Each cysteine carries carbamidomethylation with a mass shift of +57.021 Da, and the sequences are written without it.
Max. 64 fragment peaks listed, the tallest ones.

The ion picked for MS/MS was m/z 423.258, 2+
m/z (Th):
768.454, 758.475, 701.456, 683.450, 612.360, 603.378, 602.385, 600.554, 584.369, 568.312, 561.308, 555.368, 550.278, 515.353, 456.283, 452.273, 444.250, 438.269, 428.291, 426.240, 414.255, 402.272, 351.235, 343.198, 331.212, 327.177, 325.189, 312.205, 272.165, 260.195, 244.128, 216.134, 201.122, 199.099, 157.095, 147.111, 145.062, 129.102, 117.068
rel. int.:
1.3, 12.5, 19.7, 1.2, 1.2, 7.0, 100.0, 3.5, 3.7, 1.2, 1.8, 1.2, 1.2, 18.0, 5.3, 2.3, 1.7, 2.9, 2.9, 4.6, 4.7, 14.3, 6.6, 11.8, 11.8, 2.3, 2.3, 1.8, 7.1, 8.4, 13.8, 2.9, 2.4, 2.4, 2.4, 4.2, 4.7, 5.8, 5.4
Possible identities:
1. SGVSLAALK (99%)
PTMs: none | Molecular formula: C37H68N10O12 | Calculated mass: 844.5018 Da | Cleavages seen: 7 of 8 | Observed mass: 844.501 Da | Stretches of unproven order: none
Explained peaks: y1 147.111, y2 260.195, y4 402.272, y5 515.353, y6 602.385, y7 701.456, y7^2 351.235, y8 758.475, b2 145.062, b3 244.128, b5 444.250, y1-H2O 129.102, y6-H2O 584.369, y7-H2O 683.450, b5-H2O 426.240, b7-H2O 568.312, a3 216.134, prec-H2O^2 414.255, int. GV 157.095, int. SL 201.122, int. SLAA 343.198

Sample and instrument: Source species: Homo sapiens. Sample details: extract: anti-FLAG immunoprecipitation. The digesting enzyme was trypsin. Instrument: TripleTOF 5600.